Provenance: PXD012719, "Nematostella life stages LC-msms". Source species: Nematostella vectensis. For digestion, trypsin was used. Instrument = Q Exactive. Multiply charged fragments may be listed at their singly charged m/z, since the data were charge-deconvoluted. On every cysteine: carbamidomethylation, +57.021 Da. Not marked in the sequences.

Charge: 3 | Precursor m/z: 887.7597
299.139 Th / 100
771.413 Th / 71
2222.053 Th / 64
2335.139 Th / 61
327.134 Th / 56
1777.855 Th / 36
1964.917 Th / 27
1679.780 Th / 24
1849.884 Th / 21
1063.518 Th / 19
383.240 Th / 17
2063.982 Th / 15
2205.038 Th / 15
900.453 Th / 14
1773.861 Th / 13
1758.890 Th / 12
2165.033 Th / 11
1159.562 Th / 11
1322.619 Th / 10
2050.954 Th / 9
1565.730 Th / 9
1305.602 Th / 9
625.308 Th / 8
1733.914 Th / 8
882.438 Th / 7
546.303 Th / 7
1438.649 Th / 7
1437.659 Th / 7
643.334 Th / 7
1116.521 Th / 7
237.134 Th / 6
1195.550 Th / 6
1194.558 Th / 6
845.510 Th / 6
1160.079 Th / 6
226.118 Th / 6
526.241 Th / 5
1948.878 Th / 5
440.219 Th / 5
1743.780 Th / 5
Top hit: YYLGTVDAVNKDQMYEPQYHVK [99%]
Molecular formula: C121H177N29O37S | Backbone bonds with an ion: 15 of 21 | Precursor neutral mass: 2660.257 Da | Order not fixed by the main ion series: A8-V9, K11-D12, P17-Q18, H20-K22
Explained peaks:
383.240,y(3)
546.303,y(4)
771.413,y(6)
900.453,y(7)
1063.518,y(8)
1194.558,y(9)
1322.619,y(10)
1565.730,y(12)
1679.780,y(13)
1849.884,y(15)
1964.917,y(16)
2063.982,y(17)
2165.033,y(18)
2222.053,y(19)
2335.139,y(20)
327.134,b(2)
440.219,b(3)
882.438,y(7)-H2O
1305.602,y(10)-NH3
2205.038,y(19)-NH3
1159.562,y(20)-NH3 2+
299.139,a(2)
226.118,int. PQ
237.134,int. HV
526.241,int. PQYH
625.308,int. PQYHV